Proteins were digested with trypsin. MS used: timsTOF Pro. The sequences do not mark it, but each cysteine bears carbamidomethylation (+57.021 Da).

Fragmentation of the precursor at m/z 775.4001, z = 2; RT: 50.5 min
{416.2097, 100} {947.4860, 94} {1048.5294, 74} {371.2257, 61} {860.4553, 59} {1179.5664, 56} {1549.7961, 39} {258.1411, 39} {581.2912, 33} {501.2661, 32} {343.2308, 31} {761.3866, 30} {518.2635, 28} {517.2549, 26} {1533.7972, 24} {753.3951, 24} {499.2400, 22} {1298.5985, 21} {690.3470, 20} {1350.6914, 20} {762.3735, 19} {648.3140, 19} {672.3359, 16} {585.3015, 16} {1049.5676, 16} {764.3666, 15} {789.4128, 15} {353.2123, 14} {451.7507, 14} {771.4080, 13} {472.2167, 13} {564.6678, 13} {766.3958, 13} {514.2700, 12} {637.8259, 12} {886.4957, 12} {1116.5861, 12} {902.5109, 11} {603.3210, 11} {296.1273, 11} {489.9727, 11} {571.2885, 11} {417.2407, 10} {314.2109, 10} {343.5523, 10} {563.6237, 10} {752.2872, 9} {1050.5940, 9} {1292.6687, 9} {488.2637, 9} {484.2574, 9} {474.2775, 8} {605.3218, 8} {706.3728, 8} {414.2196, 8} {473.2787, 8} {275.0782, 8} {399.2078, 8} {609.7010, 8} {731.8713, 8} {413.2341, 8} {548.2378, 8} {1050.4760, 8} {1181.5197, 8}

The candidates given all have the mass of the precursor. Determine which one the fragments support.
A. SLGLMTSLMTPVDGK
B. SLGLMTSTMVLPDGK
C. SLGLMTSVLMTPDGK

Pick C, SLGLMTSVLMTPDGK. How many b and y ions does each candidate match? 10 for A, 11 for B and 16 for C.

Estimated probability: 0.99
Labelled peaks:
| m/z | ion |
|---|---|
| 416.21 | y4 |
| 947.49 | y9 |
| 1048.53 | y10 |
| 371.23 | b4 |
| 860.46 | y8 |
| 1179.57 | y11 |
| 1549.80 | prec |
| 258.14 | b3 |
| 581.29 | y11-18^2 |
| 343.23 | a4 |
| 761.39 | y7 |
| 517.25 | y5 |
| 690.35 | b7 |
| 648.31 | y6 |
| 672.34 | b7-18 |
| 585.30 | b6-18 |
| 789.41 | b8 |
| 353.21 | b4-18 |
| 771.41 | b8-18 |
| 766.40 | prec-18^2 |
| 637.83 | y12-18^2 |
| 1116.59 | b11-18 |
| 902.51 | b9 |
| 603.32 | b6 |
| 1292.67 | y12 |
| 484.26 | b5-18 |
| 731.87 | y14^2 |